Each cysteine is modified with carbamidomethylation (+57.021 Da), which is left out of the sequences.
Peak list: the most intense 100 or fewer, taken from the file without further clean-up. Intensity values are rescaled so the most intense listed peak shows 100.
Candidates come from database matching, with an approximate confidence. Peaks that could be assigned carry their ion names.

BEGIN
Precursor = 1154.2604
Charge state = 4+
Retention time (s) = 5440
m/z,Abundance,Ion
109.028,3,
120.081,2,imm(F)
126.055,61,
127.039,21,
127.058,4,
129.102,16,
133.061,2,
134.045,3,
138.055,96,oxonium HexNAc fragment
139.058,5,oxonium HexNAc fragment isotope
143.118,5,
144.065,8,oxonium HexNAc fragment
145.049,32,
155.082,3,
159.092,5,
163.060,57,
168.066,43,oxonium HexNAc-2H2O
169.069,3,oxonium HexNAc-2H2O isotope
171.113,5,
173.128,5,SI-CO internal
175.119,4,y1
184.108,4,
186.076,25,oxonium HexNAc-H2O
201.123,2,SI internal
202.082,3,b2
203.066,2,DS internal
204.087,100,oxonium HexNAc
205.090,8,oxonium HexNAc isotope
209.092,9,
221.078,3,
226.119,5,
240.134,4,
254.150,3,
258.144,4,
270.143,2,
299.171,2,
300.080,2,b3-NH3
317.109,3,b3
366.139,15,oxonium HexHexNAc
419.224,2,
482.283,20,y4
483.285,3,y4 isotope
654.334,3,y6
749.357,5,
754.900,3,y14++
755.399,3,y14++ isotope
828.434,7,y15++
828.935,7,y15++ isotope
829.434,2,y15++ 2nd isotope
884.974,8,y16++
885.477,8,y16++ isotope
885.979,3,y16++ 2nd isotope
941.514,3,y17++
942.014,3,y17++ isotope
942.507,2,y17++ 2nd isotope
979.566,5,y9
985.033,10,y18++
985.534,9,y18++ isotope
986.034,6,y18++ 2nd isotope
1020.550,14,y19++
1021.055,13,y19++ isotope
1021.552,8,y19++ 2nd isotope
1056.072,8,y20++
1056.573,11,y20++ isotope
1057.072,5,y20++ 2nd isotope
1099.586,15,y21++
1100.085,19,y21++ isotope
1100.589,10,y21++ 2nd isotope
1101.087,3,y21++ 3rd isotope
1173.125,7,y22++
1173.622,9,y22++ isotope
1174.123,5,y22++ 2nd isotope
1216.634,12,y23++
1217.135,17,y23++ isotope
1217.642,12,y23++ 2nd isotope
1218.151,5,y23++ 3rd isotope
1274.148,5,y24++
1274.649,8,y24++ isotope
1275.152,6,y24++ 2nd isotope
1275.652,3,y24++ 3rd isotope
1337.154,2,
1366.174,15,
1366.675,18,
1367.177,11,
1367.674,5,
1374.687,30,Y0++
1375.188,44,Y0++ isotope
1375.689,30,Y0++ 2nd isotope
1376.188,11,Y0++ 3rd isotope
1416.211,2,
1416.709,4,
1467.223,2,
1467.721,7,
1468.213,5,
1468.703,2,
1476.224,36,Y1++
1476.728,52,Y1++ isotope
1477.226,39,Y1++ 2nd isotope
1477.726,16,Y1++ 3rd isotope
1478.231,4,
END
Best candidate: SN(+1864.63)DSFSAASIIFSNGRDLLVGDLHGR isolated at M+1 (prob. 90%)
Modifications: an N-glycan of composition HexNAc2Hex9 on N2; Molecular formula: C188H302N38O95; Share of listed intensity explained: 72%; Bonds covered: 15 of 25; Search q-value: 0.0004; Protein: Low-density lipoprotein receptor-related protein 2 (Lrp2, A2ARV4); Taxon: Mus musculus; Measured neutral mass: 4613.012 Da (M+1 peak)

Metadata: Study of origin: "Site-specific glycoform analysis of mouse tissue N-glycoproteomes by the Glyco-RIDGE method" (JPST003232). The sample is from Mus musculus. The study maps site-specific N-glycoforms across six mouse tissues (kidney, liver, pancreas, spleen, stomach, testis) to compare glycan heterogeneity between tissues. It uses an MS1-based glycopeptide detection method (Glyco-RIDGE). Glycopeptides were desialylated and some were fractionated on reversed-phase (ODS) before LC-MS. Sample conditions: material: kidney. Enzyme: trypsin. The mass spectrometer used for acquisition was LTQ Orbitrap Velos.